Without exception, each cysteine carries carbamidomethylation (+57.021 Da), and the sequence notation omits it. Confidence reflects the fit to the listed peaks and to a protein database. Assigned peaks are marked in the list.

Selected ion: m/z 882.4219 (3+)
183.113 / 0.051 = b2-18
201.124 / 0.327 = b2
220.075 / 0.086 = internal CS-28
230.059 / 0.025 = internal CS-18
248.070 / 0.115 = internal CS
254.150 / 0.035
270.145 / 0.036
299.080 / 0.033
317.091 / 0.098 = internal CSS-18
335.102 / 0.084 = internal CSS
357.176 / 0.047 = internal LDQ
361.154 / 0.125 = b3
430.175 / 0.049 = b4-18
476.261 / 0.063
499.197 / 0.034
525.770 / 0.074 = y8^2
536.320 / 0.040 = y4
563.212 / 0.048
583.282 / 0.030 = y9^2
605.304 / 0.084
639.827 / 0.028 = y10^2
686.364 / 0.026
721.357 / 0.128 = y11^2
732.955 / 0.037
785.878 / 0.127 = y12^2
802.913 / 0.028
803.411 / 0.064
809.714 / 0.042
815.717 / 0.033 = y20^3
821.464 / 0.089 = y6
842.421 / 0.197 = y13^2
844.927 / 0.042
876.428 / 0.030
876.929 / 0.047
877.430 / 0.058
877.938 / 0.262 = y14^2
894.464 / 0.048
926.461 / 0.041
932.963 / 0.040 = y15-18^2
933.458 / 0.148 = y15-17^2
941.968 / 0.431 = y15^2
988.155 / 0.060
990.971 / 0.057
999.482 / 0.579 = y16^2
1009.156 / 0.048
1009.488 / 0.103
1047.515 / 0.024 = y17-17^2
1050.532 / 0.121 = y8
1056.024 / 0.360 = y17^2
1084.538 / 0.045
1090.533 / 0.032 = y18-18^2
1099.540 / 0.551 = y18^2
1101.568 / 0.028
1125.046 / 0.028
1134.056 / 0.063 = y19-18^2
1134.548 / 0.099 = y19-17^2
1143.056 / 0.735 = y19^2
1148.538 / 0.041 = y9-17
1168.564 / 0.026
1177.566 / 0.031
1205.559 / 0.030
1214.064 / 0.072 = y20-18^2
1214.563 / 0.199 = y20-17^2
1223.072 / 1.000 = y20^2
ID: TVCSSLDQALEYLDNDREFLTR
P(correct): 0.99
Modifications: only the fixed ones | Formula: C112H177N31O41S | Calculated mass: 2644.2439 Da | Error: -0.0 ppm | Explained intensity: 84% | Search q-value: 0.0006 | Source protein: Glutamine synthetase (glnA1, Q0K990) | Location: 412-433 | Precursor neutral mass: 2644.244 Da | Termini: one end was not made by the enzyme | Stretches of unproven order: T1-V2, N15-D16, R17-E18, F19-R22

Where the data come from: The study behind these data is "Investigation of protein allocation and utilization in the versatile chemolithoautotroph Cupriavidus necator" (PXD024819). The sample is from Cupriavidus necator H16. Sample conditions: strain: H16 (DSM 428); genome: GCA_000009285.2; material: whole cells; setting: chemostat steady state; medium: minimal medium, ammonium limitation (fructose carbon source); dilution rate: 0.25 per hour. The protein sample was treated with trypsin for digestion. MS/MS on Q Exactive HF, fragmentation by HCD.